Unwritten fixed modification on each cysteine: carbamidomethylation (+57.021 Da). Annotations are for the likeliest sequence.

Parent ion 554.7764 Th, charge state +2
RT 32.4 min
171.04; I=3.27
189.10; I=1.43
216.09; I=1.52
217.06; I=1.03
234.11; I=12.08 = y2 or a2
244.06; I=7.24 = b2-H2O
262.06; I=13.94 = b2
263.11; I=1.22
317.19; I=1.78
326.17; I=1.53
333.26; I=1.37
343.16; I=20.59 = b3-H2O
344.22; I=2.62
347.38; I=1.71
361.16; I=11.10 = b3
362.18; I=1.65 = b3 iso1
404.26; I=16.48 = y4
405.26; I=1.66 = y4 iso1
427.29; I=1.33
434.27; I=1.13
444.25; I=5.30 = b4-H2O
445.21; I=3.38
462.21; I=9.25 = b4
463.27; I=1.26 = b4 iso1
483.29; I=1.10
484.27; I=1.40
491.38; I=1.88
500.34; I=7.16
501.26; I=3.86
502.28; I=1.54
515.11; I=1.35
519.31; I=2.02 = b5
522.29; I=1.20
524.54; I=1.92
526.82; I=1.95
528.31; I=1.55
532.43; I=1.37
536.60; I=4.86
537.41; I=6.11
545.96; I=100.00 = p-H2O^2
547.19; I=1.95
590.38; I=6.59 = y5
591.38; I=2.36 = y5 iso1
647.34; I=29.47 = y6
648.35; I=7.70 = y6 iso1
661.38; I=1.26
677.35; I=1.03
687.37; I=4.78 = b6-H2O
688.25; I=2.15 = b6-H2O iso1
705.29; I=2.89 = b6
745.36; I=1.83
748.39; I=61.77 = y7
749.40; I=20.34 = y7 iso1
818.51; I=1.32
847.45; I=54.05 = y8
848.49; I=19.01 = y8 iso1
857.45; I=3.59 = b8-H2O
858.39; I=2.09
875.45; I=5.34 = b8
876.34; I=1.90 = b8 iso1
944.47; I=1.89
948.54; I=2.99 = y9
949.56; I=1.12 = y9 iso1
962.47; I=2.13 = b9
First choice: CTVTGWGLSK (prob. 99%)
PTMs: only the fixed ones | Molecular formula: C48H77N13O15S | Bonds covered: 8 of 9 | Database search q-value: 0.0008 | Measured neutral mass: 1107.538 Da | Order not shown by the fragments: G7-L8

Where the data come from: Sample conditions: run type: standard; material: synthetic tryptic peptide pool. Note that the data were acquired on Orbitrap Fusion ETD with CID fragmentation. Fragment m/z values are accurate only to about 0.5. These are synthetic peptides, not a digest.